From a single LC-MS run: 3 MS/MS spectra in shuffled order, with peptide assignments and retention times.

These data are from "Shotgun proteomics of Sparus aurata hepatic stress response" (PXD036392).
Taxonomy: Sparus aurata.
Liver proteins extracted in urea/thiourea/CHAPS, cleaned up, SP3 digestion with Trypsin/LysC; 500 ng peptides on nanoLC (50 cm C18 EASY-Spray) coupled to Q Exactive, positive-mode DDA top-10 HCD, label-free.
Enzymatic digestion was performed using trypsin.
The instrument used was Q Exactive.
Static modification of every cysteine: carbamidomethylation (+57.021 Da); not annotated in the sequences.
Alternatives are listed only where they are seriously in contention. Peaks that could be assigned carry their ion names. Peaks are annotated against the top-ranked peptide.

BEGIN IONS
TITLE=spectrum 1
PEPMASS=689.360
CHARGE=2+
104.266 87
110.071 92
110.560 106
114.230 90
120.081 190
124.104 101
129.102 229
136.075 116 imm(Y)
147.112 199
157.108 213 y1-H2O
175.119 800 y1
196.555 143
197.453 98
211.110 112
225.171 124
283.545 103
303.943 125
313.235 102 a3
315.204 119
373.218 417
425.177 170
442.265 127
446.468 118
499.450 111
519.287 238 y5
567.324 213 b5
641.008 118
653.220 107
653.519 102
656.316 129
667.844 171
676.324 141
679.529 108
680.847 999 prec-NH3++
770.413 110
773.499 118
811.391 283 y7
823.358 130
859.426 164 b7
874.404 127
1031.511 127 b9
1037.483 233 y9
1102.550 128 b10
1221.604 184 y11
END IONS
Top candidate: RLAPEYETAATR
Confidence in the match: 99%
Elution time: 26.7 minutes

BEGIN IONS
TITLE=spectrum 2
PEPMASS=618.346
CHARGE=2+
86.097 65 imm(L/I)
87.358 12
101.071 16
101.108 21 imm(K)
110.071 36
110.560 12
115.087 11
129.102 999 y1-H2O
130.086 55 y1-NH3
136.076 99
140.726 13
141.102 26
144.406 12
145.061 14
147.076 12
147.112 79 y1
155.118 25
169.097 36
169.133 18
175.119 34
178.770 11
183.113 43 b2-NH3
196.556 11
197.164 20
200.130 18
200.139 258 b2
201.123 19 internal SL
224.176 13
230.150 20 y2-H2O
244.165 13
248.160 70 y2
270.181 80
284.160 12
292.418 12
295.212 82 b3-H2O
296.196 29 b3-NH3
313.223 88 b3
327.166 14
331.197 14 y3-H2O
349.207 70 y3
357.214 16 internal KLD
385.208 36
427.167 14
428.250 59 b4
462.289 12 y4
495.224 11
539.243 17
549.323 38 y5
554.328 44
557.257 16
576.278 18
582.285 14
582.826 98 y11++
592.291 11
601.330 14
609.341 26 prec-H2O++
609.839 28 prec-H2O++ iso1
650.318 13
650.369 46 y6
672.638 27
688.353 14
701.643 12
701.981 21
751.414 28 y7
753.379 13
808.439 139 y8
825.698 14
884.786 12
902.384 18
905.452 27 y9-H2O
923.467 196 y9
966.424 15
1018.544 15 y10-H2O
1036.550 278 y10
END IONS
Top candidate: AKLDGTTSLTTK
Confidence in the match: 99%
Elution time: 23.2 minutes

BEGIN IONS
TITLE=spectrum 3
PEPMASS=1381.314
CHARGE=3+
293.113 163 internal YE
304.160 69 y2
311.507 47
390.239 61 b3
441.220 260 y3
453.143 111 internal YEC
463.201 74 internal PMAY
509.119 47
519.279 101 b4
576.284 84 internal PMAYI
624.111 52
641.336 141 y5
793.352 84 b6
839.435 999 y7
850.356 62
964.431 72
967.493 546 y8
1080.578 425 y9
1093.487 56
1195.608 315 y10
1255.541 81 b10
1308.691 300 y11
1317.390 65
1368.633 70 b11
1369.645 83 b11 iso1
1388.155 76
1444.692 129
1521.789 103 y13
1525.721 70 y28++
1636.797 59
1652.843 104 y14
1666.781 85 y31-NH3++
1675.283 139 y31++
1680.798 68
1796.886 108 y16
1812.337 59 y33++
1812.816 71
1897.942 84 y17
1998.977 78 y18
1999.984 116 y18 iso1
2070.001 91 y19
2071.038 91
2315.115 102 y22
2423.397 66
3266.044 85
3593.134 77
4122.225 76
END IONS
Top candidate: LLYECNPMAYIMEQAGGMATTGSMNVLDIQPTSIHER
Confidence in the match: 99%
Elution time: 146.7 minutes